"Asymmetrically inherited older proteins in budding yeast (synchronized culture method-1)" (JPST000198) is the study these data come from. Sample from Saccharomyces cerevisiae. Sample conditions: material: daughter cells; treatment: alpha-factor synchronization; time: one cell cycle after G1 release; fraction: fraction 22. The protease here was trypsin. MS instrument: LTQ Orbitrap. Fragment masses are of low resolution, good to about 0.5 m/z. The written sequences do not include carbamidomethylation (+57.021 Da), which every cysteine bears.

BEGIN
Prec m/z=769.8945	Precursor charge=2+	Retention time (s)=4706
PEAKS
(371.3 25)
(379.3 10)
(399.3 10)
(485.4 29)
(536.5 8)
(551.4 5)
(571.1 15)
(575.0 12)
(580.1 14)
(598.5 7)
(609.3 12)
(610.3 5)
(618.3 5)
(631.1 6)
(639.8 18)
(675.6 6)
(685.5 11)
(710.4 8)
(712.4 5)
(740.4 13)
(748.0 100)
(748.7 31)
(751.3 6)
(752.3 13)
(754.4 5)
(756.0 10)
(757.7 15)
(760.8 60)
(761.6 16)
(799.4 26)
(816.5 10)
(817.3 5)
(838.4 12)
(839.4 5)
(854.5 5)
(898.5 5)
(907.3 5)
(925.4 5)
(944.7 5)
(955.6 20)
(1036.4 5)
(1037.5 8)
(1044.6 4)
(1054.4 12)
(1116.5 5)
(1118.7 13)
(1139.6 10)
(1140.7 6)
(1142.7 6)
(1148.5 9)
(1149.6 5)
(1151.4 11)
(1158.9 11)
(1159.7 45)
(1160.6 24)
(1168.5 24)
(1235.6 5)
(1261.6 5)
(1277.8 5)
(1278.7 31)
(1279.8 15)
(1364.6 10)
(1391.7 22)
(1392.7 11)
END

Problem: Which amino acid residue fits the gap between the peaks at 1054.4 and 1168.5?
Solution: Spacing 114.1 -> asparagine (N), residue mass 114.0.

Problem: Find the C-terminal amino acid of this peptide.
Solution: Arginine (R).

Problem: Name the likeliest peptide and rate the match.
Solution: IFCYGVNSLNPVR (confidence 99%)

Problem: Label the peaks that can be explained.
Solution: precursor-18^2 = 760.8 | y11 = 1278.7 | y4 = 485.4 | y7 = 799.4 | y3 = 371.3 | b10 = 1168.5 | y9 = 955.6 | y11^2 = 639.8 | y11 iso1 = 1279.8 | b6 = 740.4 | y10 = 1118.7 | b9 = 1054.4 | y6 = 685.5 | b12 = 1364.6 | b9-17 = 1037.5 | y5 = 598.5 | y8 = 898.5 | y11-17 = 1261.6 | b7 = 854.5 | b9-18 = 1036.4 | a6 = 712.4

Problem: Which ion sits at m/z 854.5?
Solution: For m/z 854.5, the assignment is b7: the first 7 residues (IFCYGVN), charge 1+.